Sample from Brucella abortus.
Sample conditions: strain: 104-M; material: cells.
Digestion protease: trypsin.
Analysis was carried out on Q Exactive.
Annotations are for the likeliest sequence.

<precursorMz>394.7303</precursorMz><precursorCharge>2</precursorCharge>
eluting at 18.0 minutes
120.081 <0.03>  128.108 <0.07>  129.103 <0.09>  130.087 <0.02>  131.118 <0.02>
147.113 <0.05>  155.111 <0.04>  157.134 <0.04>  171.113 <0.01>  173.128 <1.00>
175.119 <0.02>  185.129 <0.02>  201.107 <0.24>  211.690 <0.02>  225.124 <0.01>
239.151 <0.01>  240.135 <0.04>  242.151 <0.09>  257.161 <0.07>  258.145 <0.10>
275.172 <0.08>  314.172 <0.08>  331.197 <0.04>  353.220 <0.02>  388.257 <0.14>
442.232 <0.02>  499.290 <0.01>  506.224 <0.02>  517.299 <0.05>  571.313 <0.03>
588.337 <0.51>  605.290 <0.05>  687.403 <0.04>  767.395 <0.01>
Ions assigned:
147.113  y1+
275.172  y2+
388.257  y3+
517.299  y4+
588.337  y5+
687.403  y6+
129.103  y1-H2O+
130.087  y1-NH3+
257.161  y2-H2O+
258.145  y2-NH3+
499.290  y4-H2O+
571.313  y5-NH3+
173.128  a2+
171.113  internal VA
242.151  internal LQ
314.172  internal AEL
442.232  internal AELQ
First choice: TVAELQK
Conf.: 99%
Modified residues: none
Theoretical neutral mass: 787.4440 Da
Mass error: +2.6 ppm
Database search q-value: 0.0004
Protein: Beta sliding clamp (dnaN, Q57G09)
Protein's organism: Brucella abortus
Stretches of unproven order: none